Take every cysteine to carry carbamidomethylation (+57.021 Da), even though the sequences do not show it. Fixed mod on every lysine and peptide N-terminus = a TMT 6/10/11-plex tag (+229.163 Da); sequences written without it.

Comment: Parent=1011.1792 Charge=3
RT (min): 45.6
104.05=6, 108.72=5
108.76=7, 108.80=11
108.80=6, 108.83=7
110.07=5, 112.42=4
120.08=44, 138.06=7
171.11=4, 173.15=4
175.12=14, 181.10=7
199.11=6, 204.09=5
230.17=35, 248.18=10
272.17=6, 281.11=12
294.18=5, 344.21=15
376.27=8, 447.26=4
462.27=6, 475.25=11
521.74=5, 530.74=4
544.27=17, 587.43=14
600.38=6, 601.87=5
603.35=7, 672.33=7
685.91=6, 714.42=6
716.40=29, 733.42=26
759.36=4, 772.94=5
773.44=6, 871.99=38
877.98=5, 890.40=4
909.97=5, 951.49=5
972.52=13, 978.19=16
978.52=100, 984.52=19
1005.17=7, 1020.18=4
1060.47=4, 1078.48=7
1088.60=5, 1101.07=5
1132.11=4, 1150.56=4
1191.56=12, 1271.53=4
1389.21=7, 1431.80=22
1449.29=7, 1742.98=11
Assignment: NMS[+79.9663]QSMSTLPTLPEKDSAISLSR [likely] / NMSQS[+79.9663]MSTLPTLPEKDSAISLSR [unlikely]
The site of the modification is ambiguous.
Measured neutral mass: 3030.516 Da
Fragment matches, taking the likeliest candidate:
m/z 104.05: immonium M
m/z 171.11: internal-PT-CO
m/z 175.12: y(1)
m/z 181.10: internal-PT-H2O
m/z 199.11: internal-PT
m/z 230.17: tag ion
m/z 344.21: b(1)
m/z 447.26: a(2)
m/z 462.27: y(4)
m/z 475.25: b(2)
m/z 544.27: b(3)-H3PO4
m/z 603.35: y(9)++
m/z 672.33: b(4)-H3PO4
m/z 716.40: y(11)++
m/z 733.42: y(7)
m/z 759.36: b(5)-H3PO4
m/z 772.94: y(12)++
m/z 773.44: y(12)++ M+1
m/z 871.99: y(14)++
m/z 890.40: b(6)-H3PO4
m/z 978.52: precursor-H3PO4+++
m/z 1005.17: precursor-H2O+++
m/z 1078.48: b(8)-H3PO4
m/z 1101.07: b(16)-H3PO4++
m/z 1191.56: b(9)-H3PO4
m/z 1271.53: b(9)-H2O
m/z 1431.80: y(11)
m/z 1742.98: y(14)

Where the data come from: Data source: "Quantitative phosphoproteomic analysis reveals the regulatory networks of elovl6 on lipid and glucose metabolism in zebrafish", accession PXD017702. Organism of origin: Danio rerio. Sample details: material: liver; extract: IMAC phosphopeptide enrichment; tmt mix: wild type and elovl6 knockout livers. Enzymatic digestion was performed using trypsin. Spectra were recorded on Q Exactive Plus using HCD fragmentation.